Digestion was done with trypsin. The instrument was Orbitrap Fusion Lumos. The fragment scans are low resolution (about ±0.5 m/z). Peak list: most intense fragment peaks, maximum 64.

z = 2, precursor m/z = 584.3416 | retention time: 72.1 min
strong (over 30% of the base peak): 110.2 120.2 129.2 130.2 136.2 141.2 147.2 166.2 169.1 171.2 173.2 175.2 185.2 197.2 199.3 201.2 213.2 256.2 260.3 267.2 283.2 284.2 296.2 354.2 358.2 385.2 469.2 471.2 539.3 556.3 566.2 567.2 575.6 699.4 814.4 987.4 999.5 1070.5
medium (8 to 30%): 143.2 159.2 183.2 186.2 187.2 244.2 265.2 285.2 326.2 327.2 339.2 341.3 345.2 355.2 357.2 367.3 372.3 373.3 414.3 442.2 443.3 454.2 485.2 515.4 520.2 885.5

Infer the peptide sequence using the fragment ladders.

At charge 2+, a precursor m/z of 584.3416 gives a neutral mass of 1166.669 Da.

Series: y; read from: C-terminus; start: water plus a proton (19.018):
y1 147.2: +128.2 = K/Q
y2 260.3: +113.1 = L/I
y3 373.3: +113.0 = L/I
y5 515.4: +142.1 = maybe A + A
y7 699.4: +184.0 = a gap (could be A + L/I, or P + S, in either order)
y8 814.4: +115.0 = D
y9 885.5: +71.1 = A
y10 999.5: +114.0 = N
y11 1070.5: +71.0 = A
The last y ion falls 97.2 short of MH+, which corresponds to P

Here is the b series, read from the N-terminus and starting from a proton (1.007):
b2 169.1: +168.1 = a gap (could be A + P, in either order)
b3 283.2: +114.1 = N
b4 354.2: +71.0 = A
b5 469.2: +115.0 = D

Putting the steps together: PANAD<184.0><142.1>LL(K/Q). This is not a full sequence. Mass does not tell L from I, so L stands for either.

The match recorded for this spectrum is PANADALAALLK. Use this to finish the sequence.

184.0 = AL (calculated 184.121)
142.1 = AA (calculated 142.074)
Total: 1166.666 Da calculated, 1166.669 Da from the precursor.

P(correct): 0.99
Fragment assignments:
ion	m/z
a2	141.2
y1	147.2
b2	169.1
y2	260.3
b3-H2O	265.2
b3	283.2
a4	326.2
b4	354.2
y3	373.3
b5	469.2
y5	515.4
precursor-H2O^2	575.6
y7	699.4
y8	814.4
y9	885.5
y10	999.5
y11	1070.5